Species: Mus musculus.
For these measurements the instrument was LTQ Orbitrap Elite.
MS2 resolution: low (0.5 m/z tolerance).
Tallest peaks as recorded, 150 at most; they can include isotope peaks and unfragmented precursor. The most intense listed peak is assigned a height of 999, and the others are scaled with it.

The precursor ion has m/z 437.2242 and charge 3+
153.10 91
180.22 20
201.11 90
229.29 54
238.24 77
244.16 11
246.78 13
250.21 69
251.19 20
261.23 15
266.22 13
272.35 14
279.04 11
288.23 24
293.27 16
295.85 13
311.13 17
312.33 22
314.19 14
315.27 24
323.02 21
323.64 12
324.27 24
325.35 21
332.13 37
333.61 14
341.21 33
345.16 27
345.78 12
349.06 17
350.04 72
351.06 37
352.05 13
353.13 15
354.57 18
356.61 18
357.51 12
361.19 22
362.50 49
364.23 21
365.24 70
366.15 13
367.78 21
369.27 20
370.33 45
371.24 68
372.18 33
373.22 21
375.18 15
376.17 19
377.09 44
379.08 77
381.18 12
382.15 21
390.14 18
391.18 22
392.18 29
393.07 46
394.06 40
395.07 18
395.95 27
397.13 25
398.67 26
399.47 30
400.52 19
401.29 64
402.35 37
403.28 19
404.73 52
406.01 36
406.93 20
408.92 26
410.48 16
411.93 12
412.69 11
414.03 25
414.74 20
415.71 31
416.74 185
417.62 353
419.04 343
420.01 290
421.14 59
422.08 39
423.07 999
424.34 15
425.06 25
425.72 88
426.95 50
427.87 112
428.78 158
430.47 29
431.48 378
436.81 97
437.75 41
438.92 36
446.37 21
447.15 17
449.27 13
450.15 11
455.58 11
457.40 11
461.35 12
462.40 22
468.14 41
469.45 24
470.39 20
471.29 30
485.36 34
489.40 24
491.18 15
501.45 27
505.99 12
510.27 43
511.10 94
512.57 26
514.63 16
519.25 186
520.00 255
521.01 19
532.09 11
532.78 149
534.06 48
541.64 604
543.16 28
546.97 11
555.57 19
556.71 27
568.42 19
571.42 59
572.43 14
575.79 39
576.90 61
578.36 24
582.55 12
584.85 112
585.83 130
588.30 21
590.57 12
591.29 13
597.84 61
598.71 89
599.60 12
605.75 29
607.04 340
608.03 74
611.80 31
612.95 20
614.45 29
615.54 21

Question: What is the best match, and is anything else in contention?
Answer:
1. NSLRLRPS[Phospho]MR (prob. 90%)

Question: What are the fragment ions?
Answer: 419.04 b7^2, 431.48 prec-18^3, 471.29 b4, 519.25 b9-98^2, 598.71 y9^2

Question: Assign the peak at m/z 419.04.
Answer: That's b7^2 at m/z 419.04, in other words the first 7 residues (NSLRLRP), charge 2+.

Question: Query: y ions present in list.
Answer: y9.

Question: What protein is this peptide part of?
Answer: ERI1 exoribonuclease 2 (Eri2, Q5BKS4), residues 678 to 687.